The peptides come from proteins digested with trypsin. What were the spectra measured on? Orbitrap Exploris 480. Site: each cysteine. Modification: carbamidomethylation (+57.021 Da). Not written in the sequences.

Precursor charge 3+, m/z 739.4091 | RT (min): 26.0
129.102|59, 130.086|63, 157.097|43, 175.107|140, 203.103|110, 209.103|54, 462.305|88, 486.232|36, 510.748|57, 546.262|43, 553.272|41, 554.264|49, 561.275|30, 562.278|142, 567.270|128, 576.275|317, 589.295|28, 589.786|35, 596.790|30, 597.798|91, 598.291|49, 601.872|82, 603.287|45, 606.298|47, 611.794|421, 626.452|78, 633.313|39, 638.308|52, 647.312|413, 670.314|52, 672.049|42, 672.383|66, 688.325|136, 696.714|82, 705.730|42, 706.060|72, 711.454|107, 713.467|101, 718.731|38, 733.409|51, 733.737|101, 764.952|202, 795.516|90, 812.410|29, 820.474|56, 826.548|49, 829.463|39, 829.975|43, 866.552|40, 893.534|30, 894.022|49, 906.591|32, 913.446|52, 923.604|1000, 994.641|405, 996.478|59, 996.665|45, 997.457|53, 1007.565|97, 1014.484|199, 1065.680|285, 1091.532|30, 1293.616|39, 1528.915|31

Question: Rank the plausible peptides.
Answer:
1. TTGGNKEPGATHAAPLSPILRK | 99%

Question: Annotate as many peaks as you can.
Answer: y1-18 (129.102) | y1-17 (130.086) | a2 (175.107) | b2 (203.103) | int(HA) (209.103) | y8^2+ (462.305) | b12-18^2+ (567.270) | b12^2+ (576.275) | y11^2+ (601.872) | b13-17^2+ (603.287) | b13^2+ (611.794) | b14-18^2+ (638.308) | b14^2+ (647.312) | b7-18 (670.314) | y20^3+ (672.049) | y20^3+ iso1 (672.383) | b7 (688.325) | y21^3+ (705.730) | y21^3+ iso1 (706.060) | y6 (713.467) | p-18^3+ (733.409) | p-17^3+ (733.737) | y15^2+ (764.952) | y16-18^2+ (820.474) | y7 (826.548) | b10 (913.446) | y8 (923.604) | y9 (994.641) | b11-18 (996.478) | b11-17 (997.457) | y20^2+ (1007.565) | b11 (1014.484) | y10 (1065.680) | b14 (1293.616)